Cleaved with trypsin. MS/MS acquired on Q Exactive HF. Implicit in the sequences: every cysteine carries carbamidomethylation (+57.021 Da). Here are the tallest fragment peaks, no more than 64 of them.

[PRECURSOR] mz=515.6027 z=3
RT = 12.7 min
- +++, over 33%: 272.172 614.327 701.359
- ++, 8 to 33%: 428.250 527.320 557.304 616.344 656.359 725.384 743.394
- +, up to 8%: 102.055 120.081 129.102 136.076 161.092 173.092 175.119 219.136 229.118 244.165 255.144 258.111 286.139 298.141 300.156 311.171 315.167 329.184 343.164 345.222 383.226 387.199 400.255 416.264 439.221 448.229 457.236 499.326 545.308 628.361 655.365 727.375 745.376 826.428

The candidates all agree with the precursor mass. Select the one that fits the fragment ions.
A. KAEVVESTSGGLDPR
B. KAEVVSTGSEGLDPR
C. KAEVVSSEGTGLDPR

Which one? A, KAEVVESTSGGLDPR. Matched b and y fragment ions: 11 for A, 7 for B and 7 for C.

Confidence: 0.99
Fragment annotation: 102.055 is imm(E), 175.119 is y1, 229.118 is internal EV, 255.144 is y2-17, 272.172 is y2, 286.139 is internal GLD, 300.156 is internal AEV, 311.171 is b3-18, 315.167 is internal SGGL, 329.184 is b3, 343.164 is internal GGLD, 387.199 is y3, 400.255 is a4, 428.250 is b4, 457.236 is b9-18(2+), 499.326 is a5, 527.320 is b5, 557.304 is y5, 614.327 is y6, 656.359 is b6, 701.359 is y7, 725.384 is b7-18, 743.394 is b7, 826.428 is b8-18